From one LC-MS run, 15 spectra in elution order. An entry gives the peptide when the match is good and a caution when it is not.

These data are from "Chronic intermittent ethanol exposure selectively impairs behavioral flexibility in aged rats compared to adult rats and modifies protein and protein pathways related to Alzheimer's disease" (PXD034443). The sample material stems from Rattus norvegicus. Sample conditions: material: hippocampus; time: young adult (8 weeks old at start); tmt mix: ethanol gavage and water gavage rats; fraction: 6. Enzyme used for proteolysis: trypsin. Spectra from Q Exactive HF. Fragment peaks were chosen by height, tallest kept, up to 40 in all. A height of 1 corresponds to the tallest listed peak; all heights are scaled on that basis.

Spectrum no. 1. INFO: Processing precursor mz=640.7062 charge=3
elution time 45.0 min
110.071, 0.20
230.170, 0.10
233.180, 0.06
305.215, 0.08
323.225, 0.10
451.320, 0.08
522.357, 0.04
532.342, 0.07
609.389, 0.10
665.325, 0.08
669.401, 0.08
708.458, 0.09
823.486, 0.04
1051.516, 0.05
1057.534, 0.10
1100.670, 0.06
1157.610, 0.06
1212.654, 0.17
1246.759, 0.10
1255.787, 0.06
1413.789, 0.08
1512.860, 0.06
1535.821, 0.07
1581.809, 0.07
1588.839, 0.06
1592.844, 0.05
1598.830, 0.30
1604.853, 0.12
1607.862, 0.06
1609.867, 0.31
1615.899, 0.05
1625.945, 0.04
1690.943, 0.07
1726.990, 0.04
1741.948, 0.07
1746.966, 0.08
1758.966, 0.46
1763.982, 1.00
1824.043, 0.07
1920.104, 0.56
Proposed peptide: [+304.2071]-MNDK[+304.2071]DVSAK[+304.2071] 0.90
Formula: C64[13C]21H145N15[15N]6O25S
Taxon: Rattus norvegicus
Ion assignments: 451.32 y1; 522.36 y2; 609.39 y3; 708.46 y4; 823.49 y5; 1255.79 y6; 665.33 b3; 1212.65 b5; 1920.10 parent; 305.22 whole tag

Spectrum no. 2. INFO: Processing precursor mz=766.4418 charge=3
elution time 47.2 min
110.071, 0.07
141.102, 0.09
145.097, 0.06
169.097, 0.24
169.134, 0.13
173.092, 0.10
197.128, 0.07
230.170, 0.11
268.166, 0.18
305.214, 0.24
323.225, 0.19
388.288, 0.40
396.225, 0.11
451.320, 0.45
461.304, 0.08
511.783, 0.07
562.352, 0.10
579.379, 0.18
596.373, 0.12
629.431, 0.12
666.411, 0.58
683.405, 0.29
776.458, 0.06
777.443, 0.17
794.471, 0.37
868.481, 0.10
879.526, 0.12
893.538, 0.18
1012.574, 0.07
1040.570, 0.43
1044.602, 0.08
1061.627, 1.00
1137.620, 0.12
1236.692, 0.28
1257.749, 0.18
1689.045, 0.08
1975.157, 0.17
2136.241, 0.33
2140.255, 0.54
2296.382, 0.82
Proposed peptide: ATGQSYK[+304.2071]PVPAVQSQK[+304.2071] 0.99
Formula: C90[13C]14H171N23[15N]4O30
Ion assignments: 451.32 y1; 579.38 y2; 666.41 y3; 794.47 y4; 893.54 y5; 1061.63 y7; 1257.75 y9; 173.09 b2; 1040.57 b7; 1137.62 b8; 1236.69 b9; 562.35 y2-NH3; 776.46 y4-H2O; 777.44 y4-NH3; 1044.60 y7-NH3; 511.78 b7-H2O++; 145.10 a2; 1012.57 a7; 141.10 int PA-CO; 169.10 int PA; 169.13 int PV-CO; 197.13 int PV; 268.17 int VPA; 396.23 int PAVQ; 596.37 int YK[+304.2071]; 629.43 int K[+304.2071]PV; 683.41 int SYK[+304.2071]; 305.21 whole tag

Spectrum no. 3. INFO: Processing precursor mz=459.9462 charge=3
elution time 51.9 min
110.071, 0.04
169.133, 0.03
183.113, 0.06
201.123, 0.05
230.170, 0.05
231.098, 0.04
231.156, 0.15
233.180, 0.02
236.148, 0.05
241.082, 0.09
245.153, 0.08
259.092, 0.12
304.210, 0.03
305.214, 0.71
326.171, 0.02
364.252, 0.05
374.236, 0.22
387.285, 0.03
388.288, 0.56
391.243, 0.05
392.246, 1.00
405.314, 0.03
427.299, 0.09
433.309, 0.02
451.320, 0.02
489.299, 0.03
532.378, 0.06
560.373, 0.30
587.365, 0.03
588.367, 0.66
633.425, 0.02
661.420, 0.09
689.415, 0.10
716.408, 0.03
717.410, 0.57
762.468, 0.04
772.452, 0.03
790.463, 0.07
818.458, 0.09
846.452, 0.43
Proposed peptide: unassigned

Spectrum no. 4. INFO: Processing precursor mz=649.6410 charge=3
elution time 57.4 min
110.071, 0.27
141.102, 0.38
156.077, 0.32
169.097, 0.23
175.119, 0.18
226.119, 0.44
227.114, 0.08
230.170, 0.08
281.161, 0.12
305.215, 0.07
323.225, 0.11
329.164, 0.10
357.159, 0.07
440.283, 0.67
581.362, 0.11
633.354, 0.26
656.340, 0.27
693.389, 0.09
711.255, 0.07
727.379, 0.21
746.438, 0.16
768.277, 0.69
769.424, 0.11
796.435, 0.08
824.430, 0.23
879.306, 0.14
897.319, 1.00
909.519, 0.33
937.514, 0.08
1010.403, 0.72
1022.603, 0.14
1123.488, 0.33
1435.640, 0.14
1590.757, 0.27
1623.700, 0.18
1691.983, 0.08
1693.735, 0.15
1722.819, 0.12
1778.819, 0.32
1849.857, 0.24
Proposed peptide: [+304.2071]-PAGMYLLEGC[+57.0215]SC[+57.0215]ER 0.90
Formula: C75[13C]7H132N20[15N]2O26S3
Taxon: Rattus norvegicus
Ion assignments: 175.12 y1; 711.26 y5; 768.28 y6; 897.32 y7; 1010.40 y8; 1123.49 y9; 824.43 b5; 937.51 b6; 879.31 y7-H2O; 796.44 a5; 909.52 a6; 305.22 whole tag

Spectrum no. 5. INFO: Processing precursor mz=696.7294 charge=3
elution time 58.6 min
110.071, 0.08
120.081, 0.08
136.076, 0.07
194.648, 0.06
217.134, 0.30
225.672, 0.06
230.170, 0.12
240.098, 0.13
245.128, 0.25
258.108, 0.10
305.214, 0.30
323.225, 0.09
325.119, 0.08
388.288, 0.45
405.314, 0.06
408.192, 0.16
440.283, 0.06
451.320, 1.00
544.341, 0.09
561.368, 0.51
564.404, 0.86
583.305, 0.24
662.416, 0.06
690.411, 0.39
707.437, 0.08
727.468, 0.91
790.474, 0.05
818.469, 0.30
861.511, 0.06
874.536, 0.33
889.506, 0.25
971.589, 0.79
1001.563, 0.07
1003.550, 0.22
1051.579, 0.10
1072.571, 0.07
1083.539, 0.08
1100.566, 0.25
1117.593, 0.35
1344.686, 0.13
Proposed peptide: K[+304.2071]QEQANNPFYIK[+304.2071] 0.95
Formula: C83[13C]14H152N20[15N]4O26
Taxon: Rattus norvegicus
Ion assignments: 451.32 y1; 564.40 y2; 727.47 y3; 874.54 y4; 971.59 y5; 561.37 b2; 690.41 b3; 818.47 b4; 889.51 b5; 1003.55 b6; 1117.59 b7; 544.34 b2-NH3; 1100.57 b7-NH3; 1344.69 b9-NH3; 405.31 a1; 662.42 a3; 790.47 a4; 861.51 a5; 217.13 int PF-CO; 240.10 int QE-H2O; 245.13 int PF; 258.11 int QE; 408.19 int PFY; 120.08 Imm-F; 136.08 Imm-Y; 305.21 whole tag

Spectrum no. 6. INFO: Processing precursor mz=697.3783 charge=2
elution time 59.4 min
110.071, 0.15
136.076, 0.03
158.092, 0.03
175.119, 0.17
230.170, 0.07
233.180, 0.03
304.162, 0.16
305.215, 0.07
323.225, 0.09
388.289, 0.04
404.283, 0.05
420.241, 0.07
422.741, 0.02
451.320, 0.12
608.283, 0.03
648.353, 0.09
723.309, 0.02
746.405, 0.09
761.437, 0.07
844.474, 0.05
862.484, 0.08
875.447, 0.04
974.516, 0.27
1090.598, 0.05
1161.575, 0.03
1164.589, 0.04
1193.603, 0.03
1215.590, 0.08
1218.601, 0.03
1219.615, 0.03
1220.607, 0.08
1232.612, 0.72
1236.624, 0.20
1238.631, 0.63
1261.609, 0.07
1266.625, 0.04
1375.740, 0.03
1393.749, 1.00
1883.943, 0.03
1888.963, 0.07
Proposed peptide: [+304.2071]-DVELTVEER 0.99
Formula: C53[13C]7H101N13[15N]2O22
Taxon: Rattus norvegicus
Ion assignments: 175.12 y1; 304.16 y2; 746.41 y6; 875.45 y7; 974.52 y8; 420.24 b1; 648.35 b3; 761.44 b4; 862.48 b5; 1090.60 b7; 158.09 y1-NH3; 844.47 b5-H2O; 1393.75 parent; 305.22 whole tag

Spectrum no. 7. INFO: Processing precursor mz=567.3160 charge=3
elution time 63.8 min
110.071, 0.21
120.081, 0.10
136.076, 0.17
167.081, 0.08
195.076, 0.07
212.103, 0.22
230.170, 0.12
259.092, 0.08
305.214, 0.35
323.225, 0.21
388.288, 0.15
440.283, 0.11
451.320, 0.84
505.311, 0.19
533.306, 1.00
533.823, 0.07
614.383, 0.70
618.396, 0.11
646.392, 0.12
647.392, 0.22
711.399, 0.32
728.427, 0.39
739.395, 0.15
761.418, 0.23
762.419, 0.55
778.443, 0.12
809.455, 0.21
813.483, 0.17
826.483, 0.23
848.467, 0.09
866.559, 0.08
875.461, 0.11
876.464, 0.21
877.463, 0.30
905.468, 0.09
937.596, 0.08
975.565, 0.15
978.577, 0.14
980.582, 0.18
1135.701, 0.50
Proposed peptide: [+304.2071]-PMIDNPNYK[+304.2071] 0.99
Formula: C64[13C]14H124N14[15N]4O21S
Taxon: Rattus norvegicus
Ion assignments: 451.32 y1; 614.38 y2; 728.43 y3; 533.31 b2; 646.39 b3; 761.42 b4; 875.46 b5; 711.40 y3-NH3; 505.31 a2; 618.40 a3; 212.10 int NP; 136.08 Imm-Y; 305.21 whole tag

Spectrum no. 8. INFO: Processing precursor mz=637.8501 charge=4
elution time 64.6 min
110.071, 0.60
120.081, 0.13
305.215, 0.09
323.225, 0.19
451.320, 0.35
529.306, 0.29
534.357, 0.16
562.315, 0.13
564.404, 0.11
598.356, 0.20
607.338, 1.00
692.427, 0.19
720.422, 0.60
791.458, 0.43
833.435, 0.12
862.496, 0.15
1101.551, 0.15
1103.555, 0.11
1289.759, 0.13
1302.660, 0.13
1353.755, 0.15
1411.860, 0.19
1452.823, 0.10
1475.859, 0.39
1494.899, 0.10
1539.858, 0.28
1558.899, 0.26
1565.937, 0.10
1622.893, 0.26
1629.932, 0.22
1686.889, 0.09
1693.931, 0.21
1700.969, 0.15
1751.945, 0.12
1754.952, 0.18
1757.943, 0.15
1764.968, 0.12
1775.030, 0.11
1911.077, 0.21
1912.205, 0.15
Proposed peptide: [+304.2071]-SGTGIAAMSVM[+31.9898]RPELIM[+15.9949]K[+304.2071] 0.25; or [+304.2071]-SGTGIAAM[+31.9898]SVMRPELIM[+15.9949]K[+304.2071] 0.10; or another sequence or form 0.65
Ion assignments, taking the likeliest candidate: 451.32 y1; 598.36 y2; 1686.89 y11; 1757.94 y12; 607.34 b4; 720.42 b5; 791.46 b6; 862.50 b7; 534.36 y2-CH4SO; 1622.89 y11-CH4SO; 1693.93 y12-CH4SO; 1764.97 y13-CH4SO; 692.43 a5; 305.22 whole tag

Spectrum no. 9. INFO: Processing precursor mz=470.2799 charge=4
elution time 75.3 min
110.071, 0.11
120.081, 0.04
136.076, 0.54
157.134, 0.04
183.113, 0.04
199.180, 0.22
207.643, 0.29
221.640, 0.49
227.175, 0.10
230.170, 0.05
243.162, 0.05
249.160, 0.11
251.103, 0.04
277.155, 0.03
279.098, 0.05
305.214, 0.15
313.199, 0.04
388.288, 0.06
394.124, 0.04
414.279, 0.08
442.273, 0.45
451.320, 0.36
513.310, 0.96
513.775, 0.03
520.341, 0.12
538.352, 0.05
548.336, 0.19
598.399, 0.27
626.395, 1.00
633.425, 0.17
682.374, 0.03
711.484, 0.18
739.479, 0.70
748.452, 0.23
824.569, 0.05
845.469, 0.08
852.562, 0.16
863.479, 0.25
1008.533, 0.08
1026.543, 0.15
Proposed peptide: [+304.2071]-HALIIYDDLS[-18.0106]K[+304.2071] 0.55; or [+304.2071]-HALIIYDD[-18.0106]LSK[+304.2071] 0.20; or another sequence or form 0.25
Ion assignments, taking the likeliest candidate: 451.32 y1; 520.34 y2; 633.43 y3; 748.45 y4; 863.48 y5; 1026.54 y6; 513.78 y6++; 442.27 b1; 221.64 b1++; 513.31 b2; 626.40 b3; 739.48 b4; 852.56 b5; 845.47 y5-H2O; 1008.53 y6-H2O; 414.28 a1; 598.40 a3; 711.48 a4; 824.57 a5; 183.11 int LS[-18.0106]; 199.18 int LI-CO; 227.18 int LI; 249.16 int IY-CO; 251.10 int YD-CO; 277.16 int IY; 279.10 int YD; 394.12 int YDD; 110.07 Imm-H; 136.08 Imm-Y; 305.21 whole tag

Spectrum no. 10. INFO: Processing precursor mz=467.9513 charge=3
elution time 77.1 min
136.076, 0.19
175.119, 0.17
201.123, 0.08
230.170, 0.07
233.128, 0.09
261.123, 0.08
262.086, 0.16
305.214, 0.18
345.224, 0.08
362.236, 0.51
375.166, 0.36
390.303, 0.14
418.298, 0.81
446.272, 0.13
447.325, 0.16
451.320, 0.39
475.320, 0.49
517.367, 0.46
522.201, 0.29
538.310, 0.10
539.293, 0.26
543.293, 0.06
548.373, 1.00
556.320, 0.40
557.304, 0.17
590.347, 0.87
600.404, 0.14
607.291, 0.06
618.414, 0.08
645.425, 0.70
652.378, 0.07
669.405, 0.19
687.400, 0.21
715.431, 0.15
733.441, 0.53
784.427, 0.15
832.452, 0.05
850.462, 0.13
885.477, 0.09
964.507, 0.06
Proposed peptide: [+304.2071]-LVTDIQT[-18.0106]AVR 0.60; or another sequence or form 0.40
Ion assignments: 175.12 y1; 345.22 y3; 556.32 y5; 669.41 y6; 784.43 y7; 885.48 y8; 418.30 b1; 517.37 b2; 618.41 b3; 733.44 b4; 538.31 y5-H2O; 539.29 y5-NH3; 652.38 y6-NH3; 600.40 b3-H2O; 715.43 b4-H2O; 390.30 a1; 305.21 whole tag

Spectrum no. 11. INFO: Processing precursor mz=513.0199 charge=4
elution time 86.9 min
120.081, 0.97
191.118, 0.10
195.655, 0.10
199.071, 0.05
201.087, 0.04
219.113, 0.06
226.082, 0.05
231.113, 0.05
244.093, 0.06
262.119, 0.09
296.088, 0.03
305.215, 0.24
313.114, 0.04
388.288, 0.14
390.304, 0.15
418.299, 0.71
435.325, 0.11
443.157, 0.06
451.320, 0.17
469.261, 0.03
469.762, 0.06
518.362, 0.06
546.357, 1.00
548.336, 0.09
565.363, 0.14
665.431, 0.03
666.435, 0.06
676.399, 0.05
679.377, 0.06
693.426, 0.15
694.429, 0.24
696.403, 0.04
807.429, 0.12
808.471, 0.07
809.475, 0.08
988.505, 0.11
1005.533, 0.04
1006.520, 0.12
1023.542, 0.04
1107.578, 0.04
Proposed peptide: [+304.2071]-IQFN[-17.0265]ESFAEMNK[+304.2071] 0.70; or another sequence or form 0.30
Ion assignments: 451.32 y1; 565.36 y2; 696.40 y3; 418.30 b1; 546.36 b2; 693.43 b3; 1006.52 b6; 548.34 y2-NH3; 679.38 y3-NH3; 807.43 y4-H2O; 676.40 b3-NH3; 988.51 b6-H2O; 390.30 a1; 518.36 a2; 665.43 a3; 191.12 int FA-CO; 201.09 int AE; 219.11 int FA; 120.08 Imm-F; 305.22 whole tag

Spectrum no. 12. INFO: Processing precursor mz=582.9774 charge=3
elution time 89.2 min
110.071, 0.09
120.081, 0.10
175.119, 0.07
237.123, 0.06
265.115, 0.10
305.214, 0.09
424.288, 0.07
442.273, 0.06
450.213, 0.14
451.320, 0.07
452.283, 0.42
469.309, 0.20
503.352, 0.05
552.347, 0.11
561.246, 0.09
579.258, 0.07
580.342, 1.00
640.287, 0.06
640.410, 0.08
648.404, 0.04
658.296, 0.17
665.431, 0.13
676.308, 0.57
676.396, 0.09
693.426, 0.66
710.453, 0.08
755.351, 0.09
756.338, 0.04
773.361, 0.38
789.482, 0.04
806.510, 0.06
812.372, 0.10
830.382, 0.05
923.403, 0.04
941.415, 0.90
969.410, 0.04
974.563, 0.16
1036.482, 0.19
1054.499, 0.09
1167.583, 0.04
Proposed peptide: [+304.2071]-FQLLE[-18.0106]GPPESMGR 0.90
Formula: C72[13C]7H124N18[15N]2O22S
Taxon: Rattus norvegicus
Ion assignments: 175.12 y1; 450.21 y4; 579.26 y5; 676.31 y6; 773.36 y7; 830.38 y8; 941.42 y9; 1054.50 y10; 1167.58 y11; 452.28 b1; 580.34 b2; 693.43 b3; 806.51 b4; 974.56 b6; 561.25 y5-H2O; 658.30 y6-H2O; 755.35 y7-H2O; 756.34 y7-NH3; 812.37 y8-H2O; 923.40 y9-H2O; 1036.48 y10-H2O; 676.40 b3-NH3; 789.48 b4-NH3; 424.29 a1; 552.35 a2; 665.43 a3; 120.08 Imm-F; 305.21 whole tag

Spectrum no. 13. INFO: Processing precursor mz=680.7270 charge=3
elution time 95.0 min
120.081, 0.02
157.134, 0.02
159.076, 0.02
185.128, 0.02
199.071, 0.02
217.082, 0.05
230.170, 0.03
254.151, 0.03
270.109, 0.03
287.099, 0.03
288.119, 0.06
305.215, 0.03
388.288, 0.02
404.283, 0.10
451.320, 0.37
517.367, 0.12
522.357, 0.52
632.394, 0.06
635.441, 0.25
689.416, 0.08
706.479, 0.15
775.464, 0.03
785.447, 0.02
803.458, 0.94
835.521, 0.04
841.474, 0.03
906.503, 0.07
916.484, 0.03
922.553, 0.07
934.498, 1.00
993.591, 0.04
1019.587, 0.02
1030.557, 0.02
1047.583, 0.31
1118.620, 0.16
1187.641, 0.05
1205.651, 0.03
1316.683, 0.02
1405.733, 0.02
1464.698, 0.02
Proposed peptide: [+304.2071]-VLN[+0.9840]GNMLASEALAK[+304.2071] 0.99
Formula: C77[13C]14H156N18[15N]4O27S
Taxon: Rattus norvegicus
Ion assignments: 451.32 y1; 522.36 y2; 635.44 y3; 706.48 y4; 835.52 y5; 922.55 y6; 993.59 y7; 404.28 b1; 517.37 b2; 632.39 b3; 689.42 b4; 803.46 b5; 934.50 b6; 1047.58 b7; 1118.62 b8; 1205.65 b9; 1405.73 b11; 785.45 b5-H2O; 916.48 b6-H2O; 1030.56 b7-NH3; 1187.64 b9-H2O; 1316.68 b10-H2O; 775.46 a5; 906.50 a6; 1019.59 a7; 157.13 int LA-CO; 159.08 int AS; 185.13 int LA; 199.07 int SE-H2O; 217.08 int SE; 270.11 int ASE-H2O; 287.10 int N[+0.9840]GN; 288.12 int ASE; 305.22 whole tag

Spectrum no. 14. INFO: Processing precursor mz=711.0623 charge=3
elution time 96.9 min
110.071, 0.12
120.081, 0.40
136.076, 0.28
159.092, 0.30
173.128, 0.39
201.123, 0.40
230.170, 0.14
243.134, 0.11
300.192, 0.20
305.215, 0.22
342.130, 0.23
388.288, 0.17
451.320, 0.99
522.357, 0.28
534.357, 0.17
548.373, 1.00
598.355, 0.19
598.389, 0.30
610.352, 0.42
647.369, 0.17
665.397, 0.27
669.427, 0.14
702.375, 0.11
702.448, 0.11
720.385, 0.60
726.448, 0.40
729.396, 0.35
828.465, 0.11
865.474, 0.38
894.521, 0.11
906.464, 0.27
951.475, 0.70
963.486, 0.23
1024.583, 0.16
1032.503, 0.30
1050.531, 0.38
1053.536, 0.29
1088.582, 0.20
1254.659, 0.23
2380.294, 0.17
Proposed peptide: TVVVTTILESPYVMM[+15.9949]K[+304.2071] 0.90
Formula: C90[13C]7H164N18[15N]2O28S2
Taxon: Rattus norvegicus
Ion assignments: 451.32 y1; 598.36 y2; 729.40 y3; 828.47 y4; 1088.58 y6; 201.12 b2; 300.19 b3; 534.36 y2-CH4SO; 665.40 y3-CH4SO; 1024.58 y6-CH4SO; 173.13 a2; 136.08 Imm-Y; 305.22 whole tag
Further peaks fit a co-eluting peptide: [+304.2071]-QESAWGSLELGAFK[+304.2071] (3+, m/z 711.06): 598.39 y2; 669.43 y3; 720.39 b4; 726.45 y4; 906.46 b5; 963.49 b6

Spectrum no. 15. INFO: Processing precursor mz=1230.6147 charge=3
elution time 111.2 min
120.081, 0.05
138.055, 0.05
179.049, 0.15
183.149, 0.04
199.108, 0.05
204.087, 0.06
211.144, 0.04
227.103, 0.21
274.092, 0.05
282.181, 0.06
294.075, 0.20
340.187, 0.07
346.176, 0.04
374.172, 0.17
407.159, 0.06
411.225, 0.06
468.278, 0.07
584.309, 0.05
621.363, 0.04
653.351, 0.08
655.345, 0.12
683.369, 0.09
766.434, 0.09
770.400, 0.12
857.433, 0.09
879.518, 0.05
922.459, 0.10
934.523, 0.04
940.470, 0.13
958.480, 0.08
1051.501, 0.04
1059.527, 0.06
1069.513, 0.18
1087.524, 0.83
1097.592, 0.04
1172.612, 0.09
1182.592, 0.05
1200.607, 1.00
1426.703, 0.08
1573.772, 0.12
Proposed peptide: [+304.2071]-YTNSSTEIPEFPTAPEIALELLMAVNFLDC[+57.0215] 0.85; or another sequence or form 0.15
Formula: C160[13C]7H258N34[15N]2O53S2
Ion assignments: 179.05 y1; 294.08 y2; 407.16 y3; 468.28 b1; 683.37 b3; 770.40 b4; 857.43 b5; 958.48 b6; 1087.52 b7; 1200.61 b8; 1426.70 b10; 1573.77 b11; 940.47 b6-H2O; 1069.51 b7-H2O; 1182.59 b8-H2O; 1059.53 a7; 1172.61 a8; 183.15 int IP-CO; 199.11 int PT; 211.14 int IP; 227.10 int PE; 340.19 int EIP; 346.18 int FPT; 374.17 int PEF; 411.23 int APEI; 653.35 int PEIALE; 120.08 Imm-F